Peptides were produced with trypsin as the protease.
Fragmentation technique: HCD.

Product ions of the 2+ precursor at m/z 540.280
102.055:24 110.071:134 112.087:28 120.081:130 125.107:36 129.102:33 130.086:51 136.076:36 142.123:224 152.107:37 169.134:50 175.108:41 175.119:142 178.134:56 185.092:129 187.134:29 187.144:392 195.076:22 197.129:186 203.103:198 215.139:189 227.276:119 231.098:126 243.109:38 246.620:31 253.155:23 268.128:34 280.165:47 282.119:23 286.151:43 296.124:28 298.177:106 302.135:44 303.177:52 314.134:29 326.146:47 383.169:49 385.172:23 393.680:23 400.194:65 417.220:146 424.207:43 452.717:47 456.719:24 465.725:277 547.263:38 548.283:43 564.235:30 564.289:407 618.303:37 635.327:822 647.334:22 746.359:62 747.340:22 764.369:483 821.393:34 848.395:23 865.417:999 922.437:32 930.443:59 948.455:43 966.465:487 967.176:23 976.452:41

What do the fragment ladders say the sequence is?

A precursor at m/z 540.280 with charge 2+ means a neutral mass of 1078.545 Da.

Reading from the C-terminal end, the y series starts at water plus a proton (19.018):
y1 175.119: +156.101 = R
y2 303.177: +128.058 = Q
y3 417.220: +114.043 = N
y4 564.289: +147.069 = F
y5 635.327: +71.038 = A
y6 764.369: +129.042 = E
y7 865.417: +101.048 = T
y8 966.465: +101.048 = T
Intact peptide (MH+) less the final y ion: 113.09 = L/I

Match: ITTEAFNQR, calculated mass 1078.541 Da. The ladders do not distinguish L from I.

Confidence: confident
Peak assignments: y1 175.119; y2 303.177; y3 417.220; y4 564.289; y5 635.327; y6 764.369; y7 865.417; y8 966.465; b2 215.139; y2-NH3 286.151; y3-NH3 400.194; y4-NH3 547.263; y5-NH3 618.303; y6-H2O 746.359; y6-NH3 747.340; y7-NH3 848.395; y7-H2O++ 424.207; y8-H2O 948.455; b2-H2O 197.129; b3-H2O 298.177; a2 187.144; internal-TT-CO 175.108; internal-TT-H2O 185.092; internal-TT 203.103; internal-TE 231.098; internal-NQ 243.109; internal-TEA 302.135; imm E 102.055; imm R-NH3 112.087; imm F 120.081